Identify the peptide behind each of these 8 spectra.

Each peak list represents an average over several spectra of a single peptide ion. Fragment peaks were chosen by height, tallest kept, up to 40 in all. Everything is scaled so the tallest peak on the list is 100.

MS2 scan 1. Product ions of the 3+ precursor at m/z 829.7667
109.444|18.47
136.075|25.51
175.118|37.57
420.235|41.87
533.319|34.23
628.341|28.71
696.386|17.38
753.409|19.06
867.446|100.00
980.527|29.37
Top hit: [+304.2054]-DLYGNIVLSGGSTMFPGIADR
Assignment confidence: high
Runners-up: none in contention
Bond coverage: 8 of 20 | Protein: Actin-7 (ACT7, P53492) | Organism: Arabidopsis thaliana | Residues whose order the peaks leave open: V7-F15, P16-D20
Labelled peaks:
867.446 b(5)
420.235 b(1)
175.118 y(1)
533.319 b(2)
980.527 b(6)
628.341 y(6)
136.075 Y immonium
753.409 b(4)
696.386 b(3)

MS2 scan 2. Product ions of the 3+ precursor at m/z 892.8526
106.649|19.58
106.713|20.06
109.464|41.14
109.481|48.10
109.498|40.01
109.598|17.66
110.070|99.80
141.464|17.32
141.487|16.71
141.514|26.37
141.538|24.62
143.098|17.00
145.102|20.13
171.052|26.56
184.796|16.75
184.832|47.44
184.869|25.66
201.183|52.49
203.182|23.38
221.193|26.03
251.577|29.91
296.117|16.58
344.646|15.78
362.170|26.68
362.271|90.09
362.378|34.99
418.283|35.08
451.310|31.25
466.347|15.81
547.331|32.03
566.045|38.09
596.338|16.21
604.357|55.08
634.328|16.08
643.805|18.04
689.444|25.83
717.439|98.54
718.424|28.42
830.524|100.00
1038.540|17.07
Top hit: [+304.2054]-LEGIIPALETSHALAYLEK[+304.2054]
Assignment confidence: high
Runners-up: none in contention
Bond coverage: 6 of 18 | Protein: Tryptophan synthase beta chain 1, chloroplastic (TSB1, P14671) | Organism: Arabidopsis thaliana | Residues whose order the peaks leave open: P6-E18
Labelled peaks:
830.524 b(5)
110.070 H immonium
717.439 b(4)
604.357 b(3)
418.283 b(1)
547.331 b(2)
451.310 y(1)
689.444 a(4)

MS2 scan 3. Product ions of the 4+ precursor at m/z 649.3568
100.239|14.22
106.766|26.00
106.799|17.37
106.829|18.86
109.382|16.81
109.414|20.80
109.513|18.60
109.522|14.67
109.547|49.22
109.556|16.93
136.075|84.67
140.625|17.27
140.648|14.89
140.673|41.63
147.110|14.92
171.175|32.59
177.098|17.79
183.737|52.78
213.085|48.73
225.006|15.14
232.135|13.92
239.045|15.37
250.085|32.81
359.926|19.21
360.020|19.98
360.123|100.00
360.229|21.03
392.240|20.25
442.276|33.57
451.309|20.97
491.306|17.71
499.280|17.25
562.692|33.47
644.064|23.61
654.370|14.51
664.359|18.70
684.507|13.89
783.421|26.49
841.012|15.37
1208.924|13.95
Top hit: [+304.2054]-SVYEPLQ[+0.9840]TGLIAIDSM[+15.9949]IPIGR
Assignment confidence: high
Runners-up: none in contention
Bond coverage: 6 of 20 | Protein: ATP synthase subunit alpha, chloroplastic (atpA, P56757) | Organism: Arabidopsis thaliana | Residues whose order the peaks leave open: P5-I17, P18-I19, G20-R21
Labelled peaks:
136.075 Y immonium
442.276 y(4)
783.421 b(4)
392.240 b(1)
491.306 b(2)
654.370 b(3)
232.135 y(2)

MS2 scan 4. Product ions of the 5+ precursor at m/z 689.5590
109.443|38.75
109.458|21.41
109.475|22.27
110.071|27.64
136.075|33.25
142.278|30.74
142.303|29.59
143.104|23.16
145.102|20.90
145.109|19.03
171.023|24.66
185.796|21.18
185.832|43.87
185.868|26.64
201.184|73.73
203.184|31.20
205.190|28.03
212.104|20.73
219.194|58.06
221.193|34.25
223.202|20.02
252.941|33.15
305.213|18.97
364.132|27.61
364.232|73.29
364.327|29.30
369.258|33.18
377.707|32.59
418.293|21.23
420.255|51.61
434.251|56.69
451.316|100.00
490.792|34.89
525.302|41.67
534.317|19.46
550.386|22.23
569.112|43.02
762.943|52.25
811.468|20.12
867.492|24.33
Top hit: [+304.2054]-HTGPGILSM[+15.9949]ANAGPNTNGSQFFIC[+57.0215]TVK[+304.2054]
Assignment confidence: high
Runners-up: none in contention
Bond coverage: 7 of 26 | Protein: Peptidyl-prolyl cis-trans isomerase CYP20-3, chloroplastic (CYP20-3, P34791) | Organism: Arabidopsis thaliana | Residues whose order the peaks leave open: H1-G5, M9-I23, C24-T25
Labelled peaks:
451.316 y(1)
434.251 b(6)^2
525.302 b(2)-H2O
490.792 b(7)^2
377.707 b(5)^2
110.071 H immonium
867.492 b(6)
550.386 y(2)
212.104 internal GPG
811.468 y(4)
534.317 b(8)^2
305.213 cleaved tag

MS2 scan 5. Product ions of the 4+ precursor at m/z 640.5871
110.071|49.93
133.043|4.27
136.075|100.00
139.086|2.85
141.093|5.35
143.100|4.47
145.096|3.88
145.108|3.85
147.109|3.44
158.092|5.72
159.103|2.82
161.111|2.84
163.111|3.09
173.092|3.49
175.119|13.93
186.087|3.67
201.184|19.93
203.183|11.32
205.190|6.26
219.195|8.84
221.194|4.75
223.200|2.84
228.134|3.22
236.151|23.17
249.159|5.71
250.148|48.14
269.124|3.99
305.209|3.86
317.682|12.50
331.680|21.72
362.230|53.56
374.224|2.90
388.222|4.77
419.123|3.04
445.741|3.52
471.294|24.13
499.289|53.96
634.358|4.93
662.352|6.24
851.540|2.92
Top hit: [+304.2054]-GHYLNATAGTC[+57.0215]EEMIK[+304.2054]R
Assignment confidence: high
Runners-up: none in contention
Bond coverage: 6 of 16 | Residues whose order the peaks leave open: N5-E13, M14-K16
Labelled peaks:
136.075 Y immonium
499.289 b(2)
362.230 b(1)
110.071 H immonium
250.148 b(2)^2
471.294 a(2)
331.680 b(3)^2
175.119 y(1)
662.352 b(3)
158.092 y(1)-NH3
634.358 a(3)
388.222 b(4)^2
133.043 C(cam) immonium
145.096 internal AT-CO
305.209 cleaved tag
186.087 internal NA
173.092 internal AT
228.134 internal LN
419.123 internal C[+57.0215]EE
851.540 y(4)

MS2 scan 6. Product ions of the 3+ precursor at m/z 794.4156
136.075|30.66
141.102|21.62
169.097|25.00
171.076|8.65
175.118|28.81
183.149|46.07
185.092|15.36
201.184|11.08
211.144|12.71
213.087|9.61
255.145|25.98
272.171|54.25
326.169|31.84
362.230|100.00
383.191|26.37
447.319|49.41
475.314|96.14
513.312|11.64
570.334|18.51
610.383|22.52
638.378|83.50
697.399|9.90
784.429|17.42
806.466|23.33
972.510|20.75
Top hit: [+304.2054]-GIYPAVDPLDSTSTM[+15.9949]LQPR
Assignment confidence: high
Runners-up: none in contention
Bond coverage: 7 of 18 | Protein: ATP synthase subunit beta, chloroplastic (atpB, P19366) | Organism: Arabidopsis thaliana | Residues whose order the peaks leave open: P4-A5, V6-M15, L16-Q17
Labelled peaks:
362.230 b(1)
475.314 b(2)
638.378 b(3)
272.171 y(2)
447.319 a(2)
183.149 internal PL-CO
326.169 internal DPL
136.075 Y immonium
175.118 y(1)
383.191 internal PAVD
255.145 y(2)-NH3
169.097 internal PA
806.466 b(5)
610.383 a(3)
141.102 internal PA-CO
972.510 y(9)-CH4SO
784.429 y(7)-CH4SO
185.092 internal DP-CO
211.144 internal PL
513.312 y(4)
697.399 y(6)-CH4SO
213.087 internal DP

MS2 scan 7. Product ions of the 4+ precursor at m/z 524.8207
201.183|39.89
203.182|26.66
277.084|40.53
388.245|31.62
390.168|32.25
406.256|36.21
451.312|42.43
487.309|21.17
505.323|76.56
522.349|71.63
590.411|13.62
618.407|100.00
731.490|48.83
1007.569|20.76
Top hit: [+304.2054]-TVLIM[+15.9949]ELINNIAK[+304.2054]
Assignment confidence: very high
Runners-up: none in contention
Bond coverage: 7 of 12 | Protein: ATP synthase subunit beta, chloroplastic (atpB, P19366) | Organism: Arabidopsis thaliana | Residues whose order the peaks leave open: M5-E6, L7-I11
Labelled peaks:
618.407 b(3)
505.323 b(2)
522.349 y(2)
731.490 b(4)
451.312 y(1)
277.084 internal M[+15.9949]E
406.256 b(1)
390.168 internal IM[+15.9949]E
487.309 b(2)-H2O
1007.569 b(6)
590.411 a(3)

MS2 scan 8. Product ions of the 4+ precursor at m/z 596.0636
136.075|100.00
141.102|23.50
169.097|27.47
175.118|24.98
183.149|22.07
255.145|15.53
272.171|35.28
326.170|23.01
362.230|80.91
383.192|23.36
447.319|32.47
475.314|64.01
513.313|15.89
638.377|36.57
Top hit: [+304.2054]-GIYPAVDPLDSTSTM[+15.9949]LQPR
Assignment confidence: high
Runners-up: none in contention
Bond coverage: 6 of 18 | Protein: ATP synthase subunit beta, chloroplastic (atpB, P19366) | Organism: Arabidopsis thaliana | Residues whose order the peaks leave open: P4-M15, L16-Q17
Labelled peaks:
136.075 Y immonium
362.230 b(1)
475.314 b(2)
638.377 b(3)
272.171 y(2)
447.319 a(2)
169.097 internal PA
175.118 y(1)
141.102 internal PA-CO
383.192 internal PAVD
326.170 internal DPL
513.313 y(4)
255.145 y(2)-NH3

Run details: Sampled organism(s): Arabidopsis thaliana. Peptide fragmentation: HCD.